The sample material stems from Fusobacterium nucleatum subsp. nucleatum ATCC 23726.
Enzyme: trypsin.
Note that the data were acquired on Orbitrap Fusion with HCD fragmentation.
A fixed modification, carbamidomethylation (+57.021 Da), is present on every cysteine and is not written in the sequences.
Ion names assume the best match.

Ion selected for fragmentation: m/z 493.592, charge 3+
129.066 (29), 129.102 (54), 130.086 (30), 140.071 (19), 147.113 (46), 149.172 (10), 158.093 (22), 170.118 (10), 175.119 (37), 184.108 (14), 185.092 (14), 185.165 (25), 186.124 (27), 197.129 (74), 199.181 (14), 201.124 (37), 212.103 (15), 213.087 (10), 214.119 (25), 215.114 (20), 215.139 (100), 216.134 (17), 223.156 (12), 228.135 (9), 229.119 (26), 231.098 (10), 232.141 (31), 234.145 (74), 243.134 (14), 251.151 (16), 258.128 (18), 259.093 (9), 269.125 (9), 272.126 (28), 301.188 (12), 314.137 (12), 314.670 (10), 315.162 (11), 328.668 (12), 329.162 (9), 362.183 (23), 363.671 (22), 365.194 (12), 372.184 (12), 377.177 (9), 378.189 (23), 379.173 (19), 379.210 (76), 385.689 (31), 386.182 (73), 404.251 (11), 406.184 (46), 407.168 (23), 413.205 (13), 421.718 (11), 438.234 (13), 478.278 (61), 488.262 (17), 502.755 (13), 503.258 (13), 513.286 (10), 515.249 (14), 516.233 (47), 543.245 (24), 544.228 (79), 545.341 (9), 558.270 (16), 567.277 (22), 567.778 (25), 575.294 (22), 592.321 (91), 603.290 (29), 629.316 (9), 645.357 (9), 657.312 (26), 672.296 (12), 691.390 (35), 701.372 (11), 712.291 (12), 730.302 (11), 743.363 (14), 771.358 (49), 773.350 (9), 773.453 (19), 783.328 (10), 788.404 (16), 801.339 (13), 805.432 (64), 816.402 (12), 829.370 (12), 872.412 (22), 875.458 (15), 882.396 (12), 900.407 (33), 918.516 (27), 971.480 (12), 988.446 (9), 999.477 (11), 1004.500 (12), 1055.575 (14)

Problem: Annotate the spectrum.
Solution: 158.093 = y1-NH3, 175.119 = y1, 186.124 = int NV-CO, 212.103 = b2-H2O, 213.087 = b2-NH3, 214.119 = int NV, 215.114 = y2-NH3, 223.156 = int HL-CO, 228.135 = int LN, 232.141 = y2, 251.151 = int HL, 269.125 = b3-H2O, 272.126 = b5-H2O 2+, 328.668 = b6-H2O 2+, 329.162 = b6-NH3 2+, 362.183 = y3-NH3, 365.194 = int HLN, 379.210 = y3, 385.689 = b7-H2O 2+, 386.182 = b7-NH3 2+, 406.184 = b4-H2O, 407.168 = b4-NH3, 478.278 = y4, 543.245 = b5-H2O, 544.228 = b5-NH3, 575.294 = y5-NH3, 592.321 = y5, 657.312 = b6-NH3, 691.390 = y6, 771.358 = b7-NH3, 788.404 = y7-NH3, 805.432 = y7, 918.516 = y8, 1055.575 = y9

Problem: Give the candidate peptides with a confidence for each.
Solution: QTGHHLNVNVFGR
Estimated confidence: almost certain

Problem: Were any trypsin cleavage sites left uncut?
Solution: There are none.

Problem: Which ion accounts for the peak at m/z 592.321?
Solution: The signal at m/z 592.321 corresponds to y5, namely the last 5 residues (NVFGR), charge 1+.

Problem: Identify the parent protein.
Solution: Formate acetyltransferase (pflB, D5RDZ7), residues 684 to 696.

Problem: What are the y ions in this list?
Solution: y1, y2, y3, y4, y5, y6, y7, y8 and y9.